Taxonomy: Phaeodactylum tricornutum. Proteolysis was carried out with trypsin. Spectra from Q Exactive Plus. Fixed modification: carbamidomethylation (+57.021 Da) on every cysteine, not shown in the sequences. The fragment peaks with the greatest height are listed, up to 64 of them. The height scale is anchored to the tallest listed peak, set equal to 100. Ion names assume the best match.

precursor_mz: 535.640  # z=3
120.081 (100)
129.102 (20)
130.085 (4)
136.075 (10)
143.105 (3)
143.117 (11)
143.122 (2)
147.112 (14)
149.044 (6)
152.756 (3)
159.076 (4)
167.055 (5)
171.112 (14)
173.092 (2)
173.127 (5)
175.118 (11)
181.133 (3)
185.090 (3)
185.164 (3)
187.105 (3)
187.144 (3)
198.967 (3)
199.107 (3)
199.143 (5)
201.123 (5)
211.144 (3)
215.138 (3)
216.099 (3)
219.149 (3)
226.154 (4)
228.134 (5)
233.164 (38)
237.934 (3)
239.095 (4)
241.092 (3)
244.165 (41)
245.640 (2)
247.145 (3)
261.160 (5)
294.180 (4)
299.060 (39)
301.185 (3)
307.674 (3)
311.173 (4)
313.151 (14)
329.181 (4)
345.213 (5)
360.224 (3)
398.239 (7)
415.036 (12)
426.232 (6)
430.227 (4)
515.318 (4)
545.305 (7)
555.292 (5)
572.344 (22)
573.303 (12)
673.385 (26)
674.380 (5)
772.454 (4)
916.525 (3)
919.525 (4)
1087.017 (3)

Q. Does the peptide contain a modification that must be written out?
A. No modifications to list.

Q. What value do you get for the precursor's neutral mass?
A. Result 1603.898 Da; calc: (m/z − 1.00728) × 3.

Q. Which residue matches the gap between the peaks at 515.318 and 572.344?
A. It works out to 57.026, which fits glycine (G) (residue mass 57.021).

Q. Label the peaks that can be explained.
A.
- imm F, 120.08
- y(1)-H2O+, 129.10
- y(1)-NH3+, 130.09
- internal GL-CO, 143.12
- y(1)+, 147.11
- internal TG, 159.08
- internal GL, 171.11
- internal VT-CO, 173.13
- internal LT-CO, 187.14
- internal PT, 199.11
- internal VT, 201.12
- internal IP, 211.14
- internal LT, 215.14
- internal TGG, 216.10
- internal FV-CO, 219.15
- y(2)-H2O+, 226.15
- internal GGL, 228.13
- a(2)+, 233.16
- y(2)+, 244.17
- internal FV, 247.15
- b(2)+, 261.16
- internal PTGG, 313.15
- internal TGGL, 329.18
- y(3)+, 345.21
- internal PTGGL, 426.23
- y(5)+, 515.32
- a(6)+, 545.31
- b(6)-H2O+, 555.29
- y(6)+, 572.34
- b(6)+, 573.30
- y(7)+, 673.39
- y(8)+, 772.45
- y(9)+, 919.53

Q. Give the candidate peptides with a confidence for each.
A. FIPTGGLFVTGGLTPK
Conf.: near certain, 99%